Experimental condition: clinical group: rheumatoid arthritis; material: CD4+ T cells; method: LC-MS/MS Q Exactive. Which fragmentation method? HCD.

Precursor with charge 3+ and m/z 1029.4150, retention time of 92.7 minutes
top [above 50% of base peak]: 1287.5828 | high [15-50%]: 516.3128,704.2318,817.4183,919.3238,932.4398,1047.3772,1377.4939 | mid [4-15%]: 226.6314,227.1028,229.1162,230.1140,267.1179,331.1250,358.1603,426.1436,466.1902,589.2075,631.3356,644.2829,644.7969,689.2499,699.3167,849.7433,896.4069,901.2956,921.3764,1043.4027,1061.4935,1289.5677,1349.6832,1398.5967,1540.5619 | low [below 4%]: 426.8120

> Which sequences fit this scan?
[+42.0106]-MDHYDSQQTNDYMQPEEDWDRDLL
How sure: high
Also possible: none found

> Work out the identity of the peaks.
PE internal at 227.10, DL internal at 229.12, QT internal at 230.11, DSQ internal at 331.13, b3 at 426.14, y4 at 516.31, b4 at 589.21, y5 at 631.34, b11 2+ at 689.25, y11-H2O 2+ at 699.32, b5 at 704.23, y6 at 817.42, b7 at 919.32, y7 at 932.44, b8 at 1047.38, y8 at 1061.49, y10 at 1287.58, b11 at 1377.49, y11-NH3 at 1398.60, b12 at 1540.56